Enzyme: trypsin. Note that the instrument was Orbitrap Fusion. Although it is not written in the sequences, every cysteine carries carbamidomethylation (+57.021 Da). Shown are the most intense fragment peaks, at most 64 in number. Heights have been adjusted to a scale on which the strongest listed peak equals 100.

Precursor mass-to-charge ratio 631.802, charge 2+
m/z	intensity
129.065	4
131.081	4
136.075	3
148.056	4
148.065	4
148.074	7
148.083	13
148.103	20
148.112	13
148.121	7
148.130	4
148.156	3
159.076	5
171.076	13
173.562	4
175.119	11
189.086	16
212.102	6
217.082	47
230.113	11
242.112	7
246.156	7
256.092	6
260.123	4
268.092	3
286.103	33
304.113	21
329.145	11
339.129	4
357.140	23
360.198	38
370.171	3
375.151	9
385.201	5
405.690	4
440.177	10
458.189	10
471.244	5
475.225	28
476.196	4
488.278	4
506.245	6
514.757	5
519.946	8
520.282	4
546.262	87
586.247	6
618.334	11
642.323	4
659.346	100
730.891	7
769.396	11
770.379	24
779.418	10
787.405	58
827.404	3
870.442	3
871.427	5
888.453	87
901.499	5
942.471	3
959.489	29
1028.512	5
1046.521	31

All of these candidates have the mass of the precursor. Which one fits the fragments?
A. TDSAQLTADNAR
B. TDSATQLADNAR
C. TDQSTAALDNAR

Choose B, TDSATQLADNAR. The b and y ions that match come to 11 for A, 14 for B and 7 for C.

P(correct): 0.99
Fragment annotation:
175.119: y1
246.156: y2
360.198: y3
475.225: y4
546.262: y5
659.346: y6
787.405: y7
888.453: y8
959.489: y9
1046.521: y10
217.082: b2
304.113: b3
375.151: b4
476.196: b5
642.323: y6-NH3
769.396: y7-H2O
385.201: y7-H2O++
870.442: y8-H2O
871.427: y8-NH3
942.471: y9-NH3
471.244: y9-H2O++
1028.512: y10-H2O
514.757: y10-H2O++
286.103: b3-H2O
357.140: b4-H2O
458.189: b5-H2O
586.247: b6-H2O
189.086: a2
131.081: internal-SA-CO
159.076: internal-SA
212.102: internal-TQ-H2O
230.113: internal-TQ
242.112: internal-SAT-H2O
260.123: internal-SAT